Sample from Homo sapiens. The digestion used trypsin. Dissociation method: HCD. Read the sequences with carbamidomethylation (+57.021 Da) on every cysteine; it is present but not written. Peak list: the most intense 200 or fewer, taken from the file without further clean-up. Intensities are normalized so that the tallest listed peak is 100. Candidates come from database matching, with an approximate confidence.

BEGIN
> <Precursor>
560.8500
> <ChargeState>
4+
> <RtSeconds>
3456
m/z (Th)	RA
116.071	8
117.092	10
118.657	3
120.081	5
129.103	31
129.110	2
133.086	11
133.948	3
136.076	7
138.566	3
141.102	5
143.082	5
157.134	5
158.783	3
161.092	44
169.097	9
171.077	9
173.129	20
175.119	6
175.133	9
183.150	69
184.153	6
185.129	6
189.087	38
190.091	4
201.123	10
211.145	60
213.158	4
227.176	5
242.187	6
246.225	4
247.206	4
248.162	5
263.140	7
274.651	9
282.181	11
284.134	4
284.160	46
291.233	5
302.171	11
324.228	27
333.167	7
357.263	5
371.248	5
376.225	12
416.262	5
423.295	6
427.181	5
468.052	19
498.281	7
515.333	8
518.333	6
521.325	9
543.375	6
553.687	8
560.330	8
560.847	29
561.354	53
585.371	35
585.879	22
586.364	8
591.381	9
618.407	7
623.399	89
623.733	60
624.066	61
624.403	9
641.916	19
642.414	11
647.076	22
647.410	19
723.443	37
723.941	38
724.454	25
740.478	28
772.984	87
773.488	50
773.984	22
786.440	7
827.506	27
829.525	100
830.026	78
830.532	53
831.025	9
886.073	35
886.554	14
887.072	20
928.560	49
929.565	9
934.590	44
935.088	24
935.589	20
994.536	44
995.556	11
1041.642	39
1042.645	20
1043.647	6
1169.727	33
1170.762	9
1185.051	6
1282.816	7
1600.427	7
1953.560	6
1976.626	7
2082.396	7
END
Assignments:
- y1 +R, 175.119
- y3 +LQ, 416.262
- y4 +V, 515.333
- y6 +PK, 740.478
- y7 +S, 827.506
- y8 +T, 928.560
- y9 +I, 1041.642
- y9^2+, 521.325
- y10 +K, 1169.727
- y10^2+, 585.371
- y11 +I, 1282.816
- y11^2+, 641.916
- y12^2+ +Y, 723.443
- y13^2+ +V, 772.984
- y14^2+ +I, 829.525
- y15^2+ +I, 886.073
- y16^2+ +P, 934.590
- y16^3+, 623.399
- y17^3+ +A, 647.076
- b2 +TS, 189.087
- b3 +L, 302.171
- b2-H2O, 171.077
- b3-H2O, 284.160
- a2, 161.092
- parent^4+, 560.847
- int AP-CO, 141.102
- int LA-CO, 157.134
- int AP, 169.097
- int SL-CO, 173.129
- int PI-CO, 183.150
- int LA, 185.129
- int SL, 201.123
- int PI, 211.145
- int IV, 213.158
- int II, 227.176
- int IK, 242.187
- int VY, 263.140
- int LAP, 282.181
- int PII, 324.228
- int IVY, 376.225
- int PIIV, 423.295
- int YIKI, 518.333
- int PIIVY, 586.364
- immonium Y, 136.076
- int PI-CO 13C, 184.153
- b2 13C, 190.091
- y16^3+ 13C, 623.733
- y16^3+ 13C2, 624.066
- y16^3+ 13C3, 624.403
- y11^2+ 13C, 642.414
- y17^3+ 13C, 647.410
- y12^2+ 13C, 723.941
- y13^2+ 13C, 773.488
- y13^2+ 13C2, 773.984
- y14^2+ 13C, 830.026
- y14^2+ 13C2, 830.532
- y8 13C, 929.565
- y16^2+ 13C, 935.088
- y16^2+ 13C2, 935.589
- y9 13C, 1042.645
- y9 13C2, 1043.647
Candidate: TSLAPIIVYIKITSPKVLQR (99%)
Calculated monoisotopic mass: 2239.3668 Da; Error: +1.8 ppm; Share of listed intensity explained: 78%; Measured neutral mass: 2239.371 Da